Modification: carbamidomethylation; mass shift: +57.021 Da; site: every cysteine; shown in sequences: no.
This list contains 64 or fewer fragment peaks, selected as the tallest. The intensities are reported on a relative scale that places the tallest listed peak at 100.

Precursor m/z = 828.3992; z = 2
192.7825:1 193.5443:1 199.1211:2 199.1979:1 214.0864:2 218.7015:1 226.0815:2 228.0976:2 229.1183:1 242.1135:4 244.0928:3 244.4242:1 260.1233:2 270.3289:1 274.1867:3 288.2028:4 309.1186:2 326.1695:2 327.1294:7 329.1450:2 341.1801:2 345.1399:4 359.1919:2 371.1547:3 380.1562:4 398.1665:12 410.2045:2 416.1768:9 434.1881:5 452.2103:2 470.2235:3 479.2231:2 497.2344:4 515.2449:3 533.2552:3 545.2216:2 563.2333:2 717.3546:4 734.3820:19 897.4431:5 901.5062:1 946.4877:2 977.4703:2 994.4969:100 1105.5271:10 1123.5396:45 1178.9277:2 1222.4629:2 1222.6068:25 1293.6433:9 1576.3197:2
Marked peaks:
- internal VE, 229.1183
- internal STA-H2O, 242.1135
- b3-H2O, 244.0928
- internal STA, 260.1233
- y2, 288.2028
- internal VEP, 326.1695
- b4-H2O, 345.1399
- internal STAV, 359.1919
- b5-H2O, 416.1768
- b5, 434.1881
- b6-H2O, 515.2449
- b6, 533.2552
- y6-NH3, 717.3546
- y6, 734.3820
- y7, 897.4431
- y8-NH3, 977.4703
- y8, 994.4969
- y9-H2O, 1105.5271
- y9, 1123.5396
- y10, 1222.6068
- y11, 1293.6433
Candidate sequences:
1. SSSTAVEPYPGYELR (prob. 99%)
Modified residues: none; Chemical formula: C73H110N18O26; Calculated monoisotopic mass: 1654.7839 Da; Bonds covered: 7 of 14; Source protein: NADH-ubiquinone oxidoreductase-like protein (CTHT_0046020, G0S9I6); Residues: 44-58; Protein's organism: Chaetomium thermophilum; Peptide ends: one end was not made by the enzyme; Stretches of unproven order: S1-T4, P10-E13, L14-R15

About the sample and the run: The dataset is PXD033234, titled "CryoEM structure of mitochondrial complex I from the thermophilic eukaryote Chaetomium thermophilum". Source organism: Thermochaetoides thermophila. Recorded for this sample: material: purified mitochondrial complex I. Digestion of the proteins employed trypsin. Note that the data were acquired on Orbitrap Fusion Lumos with HCD fragmentation.